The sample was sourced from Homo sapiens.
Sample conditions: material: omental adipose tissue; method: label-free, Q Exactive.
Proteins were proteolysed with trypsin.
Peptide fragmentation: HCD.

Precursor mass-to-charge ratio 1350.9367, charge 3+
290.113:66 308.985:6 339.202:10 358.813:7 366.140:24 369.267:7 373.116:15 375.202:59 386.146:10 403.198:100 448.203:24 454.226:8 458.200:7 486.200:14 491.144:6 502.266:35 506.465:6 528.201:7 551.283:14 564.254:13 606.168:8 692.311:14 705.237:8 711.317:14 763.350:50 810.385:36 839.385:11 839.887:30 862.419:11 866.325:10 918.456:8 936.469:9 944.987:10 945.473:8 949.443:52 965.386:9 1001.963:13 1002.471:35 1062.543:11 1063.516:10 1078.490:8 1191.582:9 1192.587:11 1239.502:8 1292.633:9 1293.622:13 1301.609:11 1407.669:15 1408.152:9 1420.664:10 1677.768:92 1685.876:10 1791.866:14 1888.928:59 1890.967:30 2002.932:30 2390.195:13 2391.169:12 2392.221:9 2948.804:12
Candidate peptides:
  FIDDMEDVLC[Carbamidomethyl]PDPQ[Deamidated]IVC[Carbamidomethyl]PDLPC[Carbamidomethyl]QTELSVAQC[Carbamidomethyl]TQR | 55%
  FIDDMEDVLC[Carbamidomethyl]PDPQIVC[Carbamidomethyl]PDLPC[Carbamidomethyl]QTELSVAQC[Carbamidomethyl]TQR as its M+1 isotope | 30%
Precursor neutral mass: 4049.788 Da
Identified fragments (first sequence): y4+ 564.254, y5+ 692.311, y6+ 763.350, y7+ 862.419, y8+ 949.443, y9+ 1062.543, y10+ 1191.582, y11+ 1292.633, y12+ 1420.664, y14+ 1677.768, y14++ 839.385, y17+ 2002.932, y17++ 1001.963, b7+ 866.325, b8+ 965.386, b9+ 1078.490, int C[Carbamidomethyl]PD 373.116, int PC[Carbamidomethyl]Q 386.146, int LC[Carbamidomethyl]PD 486.200, int DDME 491.144, int PDLPC[Carbamidomethyl]Q 711.317, y10+ iso1 1192.587